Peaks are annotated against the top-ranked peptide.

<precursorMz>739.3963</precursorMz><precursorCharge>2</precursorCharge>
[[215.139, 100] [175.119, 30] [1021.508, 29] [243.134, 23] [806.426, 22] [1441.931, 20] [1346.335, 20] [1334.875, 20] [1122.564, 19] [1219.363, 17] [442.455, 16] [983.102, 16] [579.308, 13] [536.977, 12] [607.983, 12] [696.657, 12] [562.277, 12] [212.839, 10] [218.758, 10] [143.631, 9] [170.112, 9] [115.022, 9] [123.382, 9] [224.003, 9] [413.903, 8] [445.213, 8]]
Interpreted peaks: y1 175.119; y4 579.308; y7 806.426; y9 1021.508; y10 1122.564; b2 243.134; y4-NH3 562.277; a2 215.139
Ranking:
* EILTTNGGLAWFR [0.99]
Mods: none
Monoisotopic mass: 1476.7725 Da
Matched intensity: 52%
Neutral mass: 1476.778 Da
Residues whose order the peaks leave open: E1-I2, T5-N6, G7-L9, A10-F12

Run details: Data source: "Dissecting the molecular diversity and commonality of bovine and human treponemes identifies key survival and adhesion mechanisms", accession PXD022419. Sample conditions: material: cell pellet. Proteins were cut into peptides with trypsin. The measurements were made on Q Exactive.